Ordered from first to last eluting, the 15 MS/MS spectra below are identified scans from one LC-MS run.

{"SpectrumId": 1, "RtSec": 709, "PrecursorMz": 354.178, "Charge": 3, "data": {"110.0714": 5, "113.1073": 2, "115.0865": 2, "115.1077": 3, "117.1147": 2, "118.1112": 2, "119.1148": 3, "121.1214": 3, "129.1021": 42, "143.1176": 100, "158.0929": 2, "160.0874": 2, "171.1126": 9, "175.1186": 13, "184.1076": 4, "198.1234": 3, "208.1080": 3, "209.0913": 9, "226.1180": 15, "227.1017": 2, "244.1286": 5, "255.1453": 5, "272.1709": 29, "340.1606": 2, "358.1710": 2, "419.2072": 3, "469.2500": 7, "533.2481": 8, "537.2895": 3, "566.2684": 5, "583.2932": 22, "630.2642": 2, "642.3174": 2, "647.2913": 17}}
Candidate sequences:
1. GLDKNNM(ox)PR: 0.99
Explained peaks:
a2+: 143.12
y1-NH3+: 158.09
b2+: 171.11
y1+: 175.12
DK internal: 244.13
y2-NH3+: 255.15
y2+: 272.17
DKN internal: 358.17
y3+: 419.21
y4-CH4SO+: 469.25
y4+: 533.25
y5-CH4SO+: 583.29
y5-NH3+: 630.26
b6+: 642.32
y5+: 647.29

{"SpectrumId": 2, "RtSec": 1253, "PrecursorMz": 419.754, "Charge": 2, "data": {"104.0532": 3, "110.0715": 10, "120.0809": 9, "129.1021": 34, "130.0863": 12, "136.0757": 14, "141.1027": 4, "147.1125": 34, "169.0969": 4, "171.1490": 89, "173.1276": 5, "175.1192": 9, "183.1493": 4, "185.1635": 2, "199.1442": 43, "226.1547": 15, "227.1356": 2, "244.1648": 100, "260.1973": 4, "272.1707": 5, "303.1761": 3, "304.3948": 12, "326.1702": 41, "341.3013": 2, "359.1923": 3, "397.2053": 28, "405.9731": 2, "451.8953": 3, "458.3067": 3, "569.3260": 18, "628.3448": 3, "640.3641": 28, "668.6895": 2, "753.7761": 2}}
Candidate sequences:
1. VVAPLDPK: 0.98
Explained peaks:
y1-H2O+: 129.10
y1-NH3+: 130.09
AP-CO internal: 141.10
y1+: 147.11
AP internal: 169.10
a2+: 171.15
b2+: 199.14
y2-H2O+: 226.15
y2-NH3+: 227.14
y2+: 244.16
PLD internal: 326.17
y3+: 359.19
APLD internal: 397.21
y5+: 569.33
y6+: 640.36

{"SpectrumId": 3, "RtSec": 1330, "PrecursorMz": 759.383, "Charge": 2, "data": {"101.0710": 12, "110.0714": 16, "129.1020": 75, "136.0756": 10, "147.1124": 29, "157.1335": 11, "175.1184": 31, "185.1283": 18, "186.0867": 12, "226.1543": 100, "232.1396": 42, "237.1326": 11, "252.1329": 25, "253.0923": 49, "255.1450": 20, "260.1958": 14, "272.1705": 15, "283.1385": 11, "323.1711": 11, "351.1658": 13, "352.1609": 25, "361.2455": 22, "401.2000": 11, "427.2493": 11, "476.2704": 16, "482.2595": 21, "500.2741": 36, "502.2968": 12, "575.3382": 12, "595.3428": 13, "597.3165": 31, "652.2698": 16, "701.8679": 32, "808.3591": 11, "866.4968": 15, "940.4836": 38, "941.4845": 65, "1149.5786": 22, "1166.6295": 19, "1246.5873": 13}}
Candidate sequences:
1. DHVGQDRLPPMPR: 0.99
Explained peaks:
Q immonium: 101.07
H immonium: 110.07
y1+: 175.12
b2+: 253.09
y2-NH3+: 255.15
y2+: 272.17
b3+: 352.16
y8-H2O++: 482.26
y4+: 500.27
y5+: 597.32
b6+: 652.27
y12++: 701.87
b7+: 808.36
y7+: 866.50
y10-NH3+: 1149.58
y10+: 1166.63
b11+: 1246.59

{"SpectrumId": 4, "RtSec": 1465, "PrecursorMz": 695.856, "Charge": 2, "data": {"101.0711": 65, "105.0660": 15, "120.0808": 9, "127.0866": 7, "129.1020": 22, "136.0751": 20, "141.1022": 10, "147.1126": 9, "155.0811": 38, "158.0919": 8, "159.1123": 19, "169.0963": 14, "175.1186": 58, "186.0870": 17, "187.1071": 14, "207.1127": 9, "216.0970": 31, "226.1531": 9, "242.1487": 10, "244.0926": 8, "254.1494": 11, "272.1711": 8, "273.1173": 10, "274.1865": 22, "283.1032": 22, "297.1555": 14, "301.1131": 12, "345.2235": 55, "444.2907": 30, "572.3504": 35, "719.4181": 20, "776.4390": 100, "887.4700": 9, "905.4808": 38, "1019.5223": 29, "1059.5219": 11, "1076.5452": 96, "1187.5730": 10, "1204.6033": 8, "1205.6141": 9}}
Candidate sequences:
1. VSQGNEGFQVAVR: 0.99
Explained peaks:
Q immonium: 101.07
F immonium: 120.08
y1-NH3+: 158.09
a2+: 159.11
b2-H2O+: 169.10
y1+: 175.12
QG internal: 186.09
b2+: 187.11
SQ internal: 216.10
NE internal: 244.09
SQG internal: 273.12
y2+: 274.19
GNE-H2O internal: 283.10
b3-H2O+: 297.16
GNE internal: 301.11
y3+: 345.22
y4+: 444.29
y5+: 572.35
y6+: 719.42
y7+: 776.44
y8-H2O+: 887.47
y8+: 905.48
y9+: 1019.52
y10-NH3+: 1059.52
y10+: 1076.55
y11-NH3+: 1187.57
y11+: 1204.60
y11+ 13C: 1205.61

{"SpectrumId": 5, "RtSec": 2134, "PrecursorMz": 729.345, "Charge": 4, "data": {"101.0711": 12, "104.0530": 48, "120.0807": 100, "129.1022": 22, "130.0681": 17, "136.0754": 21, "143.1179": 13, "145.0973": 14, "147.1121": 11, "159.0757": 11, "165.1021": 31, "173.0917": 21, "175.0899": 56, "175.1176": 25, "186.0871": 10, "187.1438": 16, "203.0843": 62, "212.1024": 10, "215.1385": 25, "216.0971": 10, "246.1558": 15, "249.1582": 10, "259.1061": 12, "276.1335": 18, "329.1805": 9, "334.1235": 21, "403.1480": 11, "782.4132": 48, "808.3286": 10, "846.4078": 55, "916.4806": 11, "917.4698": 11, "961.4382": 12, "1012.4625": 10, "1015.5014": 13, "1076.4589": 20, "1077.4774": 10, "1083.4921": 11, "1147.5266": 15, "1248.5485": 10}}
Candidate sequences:
1. MAM(ox)AETGQGKLFSANITADDPNEM(ox)IAR: 0.85
Explained peaks:
Q immonium: 101.07
M immonium: 104.05
F immonium: 120.08
TA-CO internal: 145.10
TG internal: 159.08
TA internal: 173.09
a2+: 175.09
y1+: 175.12
GQ internal: 186.09
IT-CO internal: 187.14
b2+: 203.08
PN internal: 212.10
IT internal: 215.14
y2+: 246.16
NIT internal: 329.18
b4-H2O+: 403.15
y7-CH4SO+: 782.41
y7+: 846.41
y8+: 961.44
y9-CH4SO+: 1012.46
y9+: 1076.46
b21++: 1083.49
y11+: 1248.55

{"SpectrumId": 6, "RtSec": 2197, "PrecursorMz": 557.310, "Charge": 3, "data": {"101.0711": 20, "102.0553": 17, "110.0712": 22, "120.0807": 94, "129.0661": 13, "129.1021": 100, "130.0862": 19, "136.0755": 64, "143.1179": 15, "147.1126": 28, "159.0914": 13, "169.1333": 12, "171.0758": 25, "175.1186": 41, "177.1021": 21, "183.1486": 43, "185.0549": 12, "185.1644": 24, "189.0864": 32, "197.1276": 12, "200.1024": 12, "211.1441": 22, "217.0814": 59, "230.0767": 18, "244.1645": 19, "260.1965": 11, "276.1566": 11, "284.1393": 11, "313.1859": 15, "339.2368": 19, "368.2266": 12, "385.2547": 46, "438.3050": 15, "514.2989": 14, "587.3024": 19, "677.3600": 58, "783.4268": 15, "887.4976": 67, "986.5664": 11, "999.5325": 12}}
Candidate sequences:
1. TDEPLKVPIYEPLR: 0.99
Explained peaks:
E immonium: 102.06
Y immonium: 136.08
y1+: 175.12
a2+: 189.09
b2+: 217.08
PLK internal: 339.24
y3-NH3+: 368.23
y3+: 385.25
PLKV internal: 438.31
y4+: 514.30
y5+: 677.36
b7+: 783.43
y7+: 887.50
y8+: 986.57

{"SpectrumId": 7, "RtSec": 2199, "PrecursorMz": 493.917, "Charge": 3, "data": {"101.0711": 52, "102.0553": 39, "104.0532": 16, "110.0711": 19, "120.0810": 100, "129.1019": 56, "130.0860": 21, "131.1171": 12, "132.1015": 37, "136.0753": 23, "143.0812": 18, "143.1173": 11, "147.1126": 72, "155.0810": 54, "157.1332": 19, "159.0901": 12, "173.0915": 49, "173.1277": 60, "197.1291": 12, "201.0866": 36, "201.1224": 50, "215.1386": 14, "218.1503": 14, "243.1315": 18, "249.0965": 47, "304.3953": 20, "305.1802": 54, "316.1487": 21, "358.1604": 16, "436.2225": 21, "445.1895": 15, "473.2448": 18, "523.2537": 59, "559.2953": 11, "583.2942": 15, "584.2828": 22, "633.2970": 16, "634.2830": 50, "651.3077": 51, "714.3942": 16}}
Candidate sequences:
1. ISDLEASIQSMSAK: 0.99
Explained peaks:
Q immonium: 101.07
E immonium: 102.06
M immonium: 104.05
y1-H2O+: 129.10
y1-NH3+: 130.09
y1+: 147.11
a2+: 173.13
b2+: 201.12
y2+: 218.15
y3+: 305.18
b3+: 316.15
DLE internal: 358.16
y4+: 436.22
SDLE internal: 445.19
y5+: 523.25
y6-H2O+: 633.30
y6-NH3+: 634.28
y6+: 651.31

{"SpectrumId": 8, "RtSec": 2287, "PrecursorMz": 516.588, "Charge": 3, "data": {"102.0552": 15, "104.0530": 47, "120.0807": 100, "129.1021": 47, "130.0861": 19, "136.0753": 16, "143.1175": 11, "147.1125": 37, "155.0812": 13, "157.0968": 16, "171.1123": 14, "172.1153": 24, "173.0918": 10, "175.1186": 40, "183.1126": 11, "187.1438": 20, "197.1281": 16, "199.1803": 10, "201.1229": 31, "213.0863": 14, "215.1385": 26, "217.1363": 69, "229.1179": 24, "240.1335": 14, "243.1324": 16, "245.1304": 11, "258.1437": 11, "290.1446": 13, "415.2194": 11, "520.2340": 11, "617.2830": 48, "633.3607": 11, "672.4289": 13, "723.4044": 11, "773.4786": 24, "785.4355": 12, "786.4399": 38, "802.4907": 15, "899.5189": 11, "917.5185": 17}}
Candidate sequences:
1. GPAGGVTIFMPTEDR: 0.90
Explained peaks:
E immonium: 102.06
M immonium: 104.05
F immonium: 120.08
b2+: 155.08
y1+: 175.12
GVT-H2O internal: 240.13
GVT internal: 258.14
y2+: 290.14
y4+: 520.23
y5+: 617.28

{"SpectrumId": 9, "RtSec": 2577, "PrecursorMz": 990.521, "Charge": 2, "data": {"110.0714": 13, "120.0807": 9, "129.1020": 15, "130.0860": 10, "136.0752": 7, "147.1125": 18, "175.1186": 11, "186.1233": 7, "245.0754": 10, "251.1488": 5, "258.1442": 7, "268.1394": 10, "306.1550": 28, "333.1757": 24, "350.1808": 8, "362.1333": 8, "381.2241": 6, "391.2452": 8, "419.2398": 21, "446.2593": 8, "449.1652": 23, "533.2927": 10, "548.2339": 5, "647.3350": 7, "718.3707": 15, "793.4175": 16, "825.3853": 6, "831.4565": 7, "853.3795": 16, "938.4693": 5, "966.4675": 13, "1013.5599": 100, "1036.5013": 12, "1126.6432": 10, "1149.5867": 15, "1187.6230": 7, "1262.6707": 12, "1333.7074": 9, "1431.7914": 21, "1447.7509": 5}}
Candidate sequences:
1. (pyro)-QRIPLSDNEIIASNLGEK: 0.98
Explained peaks:
y1-H2O+: 129.10
y1-NH3+: 130.09
y1+: 147.11
y2-H2O+: 258.14
b2+: 268.14
y3+: 333.18
b3+: 381.22
y4+: 446.26
y6+: 647.34
y7+: 718.37
b7+: 793.42
y8+: 831.46
b9+: 1036.50
b10+: 1149.59
y11+: 1187.62
b11+: 1262.67
b12+: 1333.71

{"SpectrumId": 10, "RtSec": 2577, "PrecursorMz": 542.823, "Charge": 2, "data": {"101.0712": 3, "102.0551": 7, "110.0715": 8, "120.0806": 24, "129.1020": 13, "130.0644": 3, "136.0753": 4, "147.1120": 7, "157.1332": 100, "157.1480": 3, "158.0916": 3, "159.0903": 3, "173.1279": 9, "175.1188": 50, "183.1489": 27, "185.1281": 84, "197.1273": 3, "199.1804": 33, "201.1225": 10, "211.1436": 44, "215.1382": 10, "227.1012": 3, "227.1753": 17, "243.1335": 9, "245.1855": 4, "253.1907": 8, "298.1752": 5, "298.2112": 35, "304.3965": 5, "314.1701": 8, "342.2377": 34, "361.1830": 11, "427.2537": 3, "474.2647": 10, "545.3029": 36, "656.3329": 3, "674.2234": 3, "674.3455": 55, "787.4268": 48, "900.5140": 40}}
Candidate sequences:
1. AILLEALADR: 0.99
Explained peaks:
E immonium: 102.06
a2+: 157.13
y1-NH3+: 158.09
y1+: 175.12
b2+: 185.13
IL-CO internal: 199.18
LE-CO internal: 215.14
IL internal: 227.18
LE internal: 243.13
b3+: 298.21
LEA internal: 314.17
y3+: 361.18
LLEA internal: 427.25
y4+: 474.26
y5+: 545.30
y6-H2O+: 656.33
y6+: 674.35
y7+: 787.43
y8+: 900.51

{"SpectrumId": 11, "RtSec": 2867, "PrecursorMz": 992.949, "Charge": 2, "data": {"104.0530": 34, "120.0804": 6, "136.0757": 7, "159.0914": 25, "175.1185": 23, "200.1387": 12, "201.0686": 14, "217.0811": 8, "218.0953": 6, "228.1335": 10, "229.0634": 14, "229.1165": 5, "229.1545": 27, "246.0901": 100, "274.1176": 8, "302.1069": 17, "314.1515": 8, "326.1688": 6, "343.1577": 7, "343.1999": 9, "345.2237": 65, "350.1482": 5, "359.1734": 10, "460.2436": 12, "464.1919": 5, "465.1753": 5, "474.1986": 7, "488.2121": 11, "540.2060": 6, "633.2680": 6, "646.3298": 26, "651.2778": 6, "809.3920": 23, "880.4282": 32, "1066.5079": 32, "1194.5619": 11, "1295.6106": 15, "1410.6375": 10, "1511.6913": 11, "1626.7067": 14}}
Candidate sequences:
1. MNIDTDTQWAYWDGIR: 0.99
Explained peaks:
M immonium: 104.05
Y immonium: 136.08
W immonium: 159.09
y1+: 175.12
NI-CO internal: 200.14
DT internal: 217.08
a2+: 218.10
NI internal: 228.13
b2-NH3+: 229.06
ID internal: 229.12
b2+: 246.09
NID internal: 343.16
y3+: 345.22
YW internal: 350.15
b3+: 359.17
YWD internal: 465.18
b4+: 474.20
y5+: 646.33
y6+: 809.39
y7+: 880.43
y8+: 1066.51
y9+: 1194.56
y10+: 1295.61
y11+: 1410.64
y12+: 1511.69
y13+: 1626.71

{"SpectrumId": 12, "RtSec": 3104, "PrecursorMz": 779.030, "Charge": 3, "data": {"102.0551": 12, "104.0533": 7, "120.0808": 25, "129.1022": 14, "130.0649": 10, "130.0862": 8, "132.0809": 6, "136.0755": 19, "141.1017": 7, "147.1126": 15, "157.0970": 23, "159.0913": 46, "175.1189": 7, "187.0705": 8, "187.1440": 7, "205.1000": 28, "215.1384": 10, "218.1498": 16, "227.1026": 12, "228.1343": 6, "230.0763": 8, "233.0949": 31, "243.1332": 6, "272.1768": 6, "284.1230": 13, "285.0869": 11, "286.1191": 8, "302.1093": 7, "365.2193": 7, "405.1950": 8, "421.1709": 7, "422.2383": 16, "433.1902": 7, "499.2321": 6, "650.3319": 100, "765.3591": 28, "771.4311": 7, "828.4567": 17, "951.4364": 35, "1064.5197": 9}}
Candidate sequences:
1. TMVGAGPEINDGEIWDPMGFAK: 0.90
Explained peaks:
E immonium: 102.06
M immonium: 104.05
F immonium: 120.08
y1-H2O+: 129.10
y1-NH3+: 130.09
y1+: 147.11
VG internal: 157.10
W immonium: 159.09
GE internal: 187.07
a2+: 205.10
EI-CO internal: 215.14
y2+: 218.15
PE internal: 227.10
IN internal: 228.13
ND internal: 230.08
b2+: 233.09
EI internal: 243.13
GPE internal: 284.12
PMG internal: 286.12
y3+: 365.22
y4+: 422.24
PMGF internal: 433.19
b6-H2O+: 499.23
y6+: 650.33
y7+: 765.36
y8+: 951.44
y9+: 1064.52

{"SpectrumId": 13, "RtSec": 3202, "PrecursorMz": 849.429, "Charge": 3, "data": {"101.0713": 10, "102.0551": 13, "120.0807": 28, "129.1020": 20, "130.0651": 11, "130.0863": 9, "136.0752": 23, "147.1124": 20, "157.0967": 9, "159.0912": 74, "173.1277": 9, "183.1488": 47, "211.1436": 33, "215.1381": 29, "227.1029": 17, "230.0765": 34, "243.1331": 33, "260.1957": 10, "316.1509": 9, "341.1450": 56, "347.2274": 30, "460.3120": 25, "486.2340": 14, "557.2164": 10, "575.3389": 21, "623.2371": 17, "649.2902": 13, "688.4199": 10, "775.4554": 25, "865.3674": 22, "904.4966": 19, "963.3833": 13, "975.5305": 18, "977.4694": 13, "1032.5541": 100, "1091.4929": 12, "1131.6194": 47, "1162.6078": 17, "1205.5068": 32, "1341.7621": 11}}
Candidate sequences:
1. IEWGYTDPENPLVGAESIDLSLK: 0.99
Explained peaks:
E immonium: 102.06
y1-H2O+: 129.10
y1-NH3+: 130.09
Y immonium: 136.08
y1+: 147.11
VG internal: 157.10
W immonium: 159.09
PL-CO internal: 183.15
PL internal: 211.14
a2+: 215.14
PE internal: 227.10
b2+: 243.13
y2+: 260.20
SID internal: 316.15
PEN internal: 341.15
y3+: 347.23
y4+: 460.31
b4+: 486.23
y5+: 575.34
b5+: 649.29
y6+: 688.42
y7+: 775.46
b7+: 865.37
y8+: 904.50
y9+: 975.53
y10+: 1032.55
y11+: 1131.62
b10+: 1205.51
y13+: 1341.76

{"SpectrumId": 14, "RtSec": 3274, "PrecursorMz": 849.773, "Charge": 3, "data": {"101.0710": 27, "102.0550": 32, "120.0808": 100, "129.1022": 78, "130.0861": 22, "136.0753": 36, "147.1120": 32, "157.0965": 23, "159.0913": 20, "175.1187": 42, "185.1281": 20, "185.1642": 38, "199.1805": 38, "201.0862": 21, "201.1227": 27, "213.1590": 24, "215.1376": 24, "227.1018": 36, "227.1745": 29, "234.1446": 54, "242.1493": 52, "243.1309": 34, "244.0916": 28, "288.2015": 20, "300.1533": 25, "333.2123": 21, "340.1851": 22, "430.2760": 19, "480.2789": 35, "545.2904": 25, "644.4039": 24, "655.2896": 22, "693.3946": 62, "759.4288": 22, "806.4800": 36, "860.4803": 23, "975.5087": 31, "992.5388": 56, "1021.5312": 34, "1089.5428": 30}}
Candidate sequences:
1. GAIEMEVNKVNQELGEIGGVFVSK: 0.90
Explained peaks:
a2+: 101.07
E immonium: 102.06
F immonium: 120.08
y1-H2O+: 129.10
y1-NH3+: 130.09
y1+: 147.11
y2+: 234.14
b3+: 242.15
ELG internal: 300.15
y3+: 333.21
y4+: 480.28
y7+: 693.39
y8+: 806.48
y10-NH3+: 975.51
y10+: 992.54

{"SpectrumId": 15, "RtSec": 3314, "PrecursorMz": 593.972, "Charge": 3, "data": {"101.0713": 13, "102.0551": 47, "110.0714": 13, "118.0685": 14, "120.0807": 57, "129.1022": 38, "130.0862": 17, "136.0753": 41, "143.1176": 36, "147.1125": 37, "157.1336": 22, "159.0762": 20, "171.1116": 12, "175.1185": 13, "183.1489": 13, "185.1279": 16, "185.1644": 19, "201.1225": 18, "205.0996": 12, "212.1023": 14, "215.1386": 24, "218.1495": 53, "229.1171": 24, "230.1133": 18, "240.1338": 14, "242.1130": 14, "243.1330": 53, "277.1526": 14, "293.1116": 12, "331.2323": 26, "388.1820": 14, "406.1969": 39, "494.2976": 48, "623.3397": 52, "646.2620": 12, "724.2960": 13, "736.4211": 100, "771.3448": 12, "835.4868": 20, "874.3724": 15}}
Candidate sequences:
1. ASTQEELDAVLEYLAK: 0.99
Explained peaks:
Q immonium: 101.07
E immonium: 102.06
y1-H2O+: 129.10
y1-NH3+: 130.09
Y immonium: 136.08
AV-CO internal: 143.12
y1+: 147.11
LA-CO internal: 157.13
b2+: 159.08
AV internal: 171.11
LA internal: 185.13
y2-NH3+: 201.12
TQ-H2O internal: 212.10
EL-CO internal: 215.14
y2+: 218.15
LD internal: 229.12
TQ internal: 230.11
b3-H2O+: 242.11
EL internal: 243.13
YL internal: 277.15
EY internal: 293.11
y3+: 331.23
b4+: 388.18
LEY internal: 406.20
y4+: 494.30
y5+: 623.34
b6+: 646.26
y6+: 736.42
y7+: 835.49
b8+: 874.37

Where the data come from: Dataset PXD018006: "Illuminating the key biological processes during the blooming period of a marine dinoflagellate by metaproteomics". Source species: Prorocentrum donghaiense. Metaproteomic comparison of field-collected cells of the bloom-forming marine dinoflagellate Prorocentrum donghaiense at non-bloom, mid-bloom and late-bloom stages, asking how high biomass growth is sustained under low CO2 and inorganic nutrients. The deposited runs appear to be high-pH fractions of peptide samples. Sample details: material: cells (field phytoplankton); setting: coastal sea, dinoflagellate bloom area; extract: tryptic peptides, high-pH reversed-phase fraction. Digestion was done with trypsin. Data were collected with HCD fragmentation on Q Exactive HF.